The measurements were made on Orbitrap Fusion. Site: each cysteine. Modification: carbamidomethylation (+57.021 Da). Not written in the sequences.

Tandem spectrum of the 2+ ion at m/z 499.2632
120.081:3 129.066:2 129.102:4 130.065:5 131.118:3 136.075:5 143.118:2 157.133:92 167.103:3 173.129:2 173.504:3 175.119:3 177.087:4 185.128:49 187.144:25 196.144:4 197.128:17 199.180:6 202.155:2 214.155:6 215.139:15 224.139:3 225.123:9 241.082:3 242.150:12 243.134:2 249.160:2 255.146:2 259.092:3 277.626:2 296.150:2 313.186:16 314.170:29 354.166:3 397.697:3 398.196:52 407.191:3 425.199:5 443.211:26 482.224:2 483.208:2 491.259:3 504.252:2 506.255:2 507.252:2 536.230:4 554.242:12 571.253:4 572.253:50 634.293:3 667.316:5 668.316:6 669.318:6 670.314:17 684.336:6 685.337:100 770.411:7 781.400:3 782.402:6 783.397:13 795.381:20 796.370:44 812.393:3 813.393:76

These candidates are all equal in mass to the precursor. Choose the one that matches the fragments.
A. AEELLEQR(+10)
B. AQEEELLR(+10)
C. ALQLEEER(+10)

Which one? C, ALQLEEER(+10).

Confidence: secure
Peak identities:
mz,ion
685.337,y5
157.133,a2
813.393,b7
398.196,y6-18^2
572.253,y4
185.128,b2
796.370,b7-17
314.170,y2
443.211,y3
795.381,b7-18
313.186,b3
215.139,LE-28 internal
554.242,y4-18
242.150,LQ internal
225.123,LE-18 internal
214.155,LQ-28 internal
668.316,y5-17
425.199,y3-18
241.082,EE-18 internal
259.092,EE internal
277.626,y4-18^2
243.134,LE internal